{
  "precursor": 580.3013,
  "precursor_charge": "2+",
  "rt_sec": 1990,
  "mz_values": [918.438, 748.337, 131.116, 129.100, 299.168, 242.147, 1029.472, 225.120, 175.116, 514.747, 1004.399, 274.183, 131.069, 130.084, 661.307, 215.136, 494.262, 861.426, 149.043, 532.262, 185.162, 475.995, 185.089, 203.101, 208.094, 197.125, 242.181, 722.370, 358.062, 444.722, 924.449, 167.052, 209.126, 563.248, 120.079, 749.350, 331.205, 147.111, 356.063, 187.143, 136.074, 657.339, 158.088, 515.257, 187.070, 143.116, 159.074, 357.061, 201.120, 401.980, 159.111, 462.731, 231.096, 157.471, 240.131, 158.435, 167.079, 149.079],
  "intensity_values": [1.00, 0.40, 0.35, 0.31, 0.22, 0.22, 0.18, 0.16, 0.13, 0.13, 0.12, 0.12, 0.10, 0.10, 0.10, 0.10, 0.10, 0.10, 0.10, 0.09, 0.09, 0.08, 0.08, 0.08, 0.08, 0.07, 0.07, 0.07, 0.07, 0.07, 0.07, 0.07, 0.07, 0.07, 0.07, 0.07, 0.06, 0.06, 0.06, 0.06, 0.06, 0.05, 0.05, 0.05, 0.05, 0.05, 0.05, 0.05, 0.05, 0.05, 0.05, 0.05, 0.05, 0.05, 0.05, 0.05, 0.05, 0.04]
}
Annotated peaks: 158.09: y1-NH3, 175.12: y1, 201.12: int LS, 225.12: b2-NH3, 242.15: b2, 274.18: y2, 299.17: b3, 514.75: y9-H2O²⁺, 532.26: y4, 661.31: y5, 748.34: y6, 861.43: y7, 918.44: y8, 1029.47: y9-NH3
Assignment: LQGLSEEEVR, confident, 99%
Mods: none; Monoisotopic mass: 1158.5881 Da; Mass error: -0.0 ppm; Explained intensity: 46%; Bond coverage: 7 of 9; Precursor neutral mass: 1158.588 Da; Stretches of unproven order: L1-Q2

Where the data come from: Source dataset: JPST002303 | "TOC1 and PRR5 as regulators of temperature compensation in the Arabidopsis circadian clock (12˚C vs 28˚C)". Source species: Arabidopsis thaliana. Protease used: trypsin. Instrument: Orbitrap Exploris 480; fragmentation: HCD.